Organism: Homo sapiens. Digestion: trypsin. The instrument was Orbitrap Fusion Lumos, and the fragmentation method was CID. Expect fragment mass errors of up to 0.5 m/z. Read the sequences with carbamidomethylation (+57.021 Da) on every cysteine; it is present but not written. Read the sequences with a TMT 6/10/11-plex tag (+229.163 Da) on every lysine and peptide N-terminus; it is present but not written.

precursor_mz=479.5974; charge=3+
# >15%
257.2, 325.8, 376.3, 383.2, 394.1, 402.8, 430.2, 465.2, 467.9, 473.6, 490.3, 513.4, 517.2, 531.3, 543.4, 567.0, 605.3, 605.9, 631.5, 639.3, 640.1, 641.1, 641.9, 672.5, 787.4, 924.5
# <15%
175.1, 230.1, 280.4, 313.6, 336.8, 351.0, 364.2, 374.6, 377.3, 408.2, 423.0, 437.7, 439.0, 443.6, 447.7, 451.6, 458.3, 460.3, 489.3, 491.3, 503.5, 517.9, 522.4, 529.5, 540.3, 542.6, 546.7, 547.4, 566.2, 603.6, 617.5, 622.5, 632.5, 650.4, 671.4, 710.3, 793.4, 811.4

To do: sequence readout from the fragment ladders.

The 3+ precursor ion, m/z 479.5974, has neutral mass 1435.770 Da.

We read the y series from the C-terminus, starting from water plus a proton (19.018):
y1 376.3: +357.3 = K(+229.16)
y2 490.3: +114.0 = N
y3 650.4: +160.1 = C(+57.02)
Whole peptide (MH+) minus the last y ion: 786.4 = residues not identified by this step

With a proton (1.007) as the starting point, the b ladder from the N-terminus reads:
b2 430.2: +429.2 = a gap consistent with A + E, or L/I + S, or T + V, after taking off the terminal +229.16
b3 543.4: +113.2 = L/I
b4 672.5: +129.1 = E
b5 787.4: +114.9 = D
The gap from the last b ion to the whole peptide (MH+, less water) is 631.4, which corresponds to residues not identified by this step

That gives <429.2>LEDCNK; these steps do not settle the rest. L = Leu or Ile.

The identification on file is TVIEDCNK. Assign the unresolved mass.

429.2 = [TMT6plex]-TV (calculated 429.279)
Its calculated mass is 1435.775 Da, and the precursor gives 1435.770.

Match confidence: firm, 99%
Identified fragments: [(376.3, "y1"), (490.3, "y2"), (650.4, "y3"), (325.8, "y3++"), (383.2, "y4++"), (447.7, "y5++"), (430.2, "b2"), (543.4, "b3"), (672.5, "b4"), (336.8, "b4++"), (787.4, "b5"), (394.1, "b5++"), (531.3, "b7++"), (465.2, "b6-H2O++"), (522.4, "b7-H2O++"), (473.6, "parent-H2O+++"), (377.3, "y1 iso1"), (491.3, "y2 iso1")]